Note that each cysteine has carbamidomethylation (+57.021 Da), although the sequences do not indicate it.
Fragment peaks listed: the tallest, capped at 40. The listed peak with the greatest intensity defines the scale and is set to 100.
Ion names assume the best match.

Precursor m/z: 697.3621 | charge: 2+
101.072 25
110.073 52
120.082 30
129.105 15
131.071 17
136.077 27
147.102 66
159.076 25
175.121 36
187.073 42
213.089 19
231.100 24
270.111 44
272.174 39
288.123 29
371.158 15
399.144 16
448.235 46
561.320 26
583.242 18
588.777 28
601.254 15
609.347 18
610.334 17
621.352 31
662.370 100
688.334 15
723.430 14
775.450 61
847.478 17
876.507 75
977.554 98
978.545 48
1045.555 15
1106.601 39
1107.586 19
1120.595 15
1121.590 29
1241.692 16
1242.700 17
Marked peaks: y1 +R at 175.12, y3 +SW at 448.24, y4 +I at 561.32, y5 +T at 662.37, y6 +I at 775.45, y7 +T at 876.51, y8 +T at 977.55, y9 +E at 1106.60, b2 +DA at 187.07, b3 +T at 288.12, b3-H2O at 270.11, b6-H2O at 601.25, a2 at 159.08, int. TE-H2O at 213.09, int. TE at 231.10
Candidates, best first:
  DATETTITISWR, 0.99
Formula: C60H96N16O22 | Precursor error: +15.2 ppm | Matched intensity: 52% | Bond coverage: 9 of 11 | Taxon: Homo sapiens | Precursor neutral mass: 1392.710 Da | Termini: one end was not made by the enzyme | Order not shown by the fragments: D1-A2, S10-W11

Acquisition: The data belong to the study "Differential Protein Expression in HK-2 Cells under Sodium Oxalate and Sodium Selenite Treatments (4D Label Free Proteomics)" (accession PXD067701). Biological source: Homo sapiens. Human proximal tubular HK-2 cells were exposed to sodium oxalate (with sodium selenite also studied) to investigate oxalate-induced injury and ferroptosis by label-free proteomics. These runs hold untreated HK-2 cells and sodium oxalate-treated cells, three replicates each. Recorded for this sample: strain: HK-2; material: cells; treatment: sodium oxalate. Proteins were proteolysed with trypsin. Instrument = Q Exactive; fragmentation = HCD.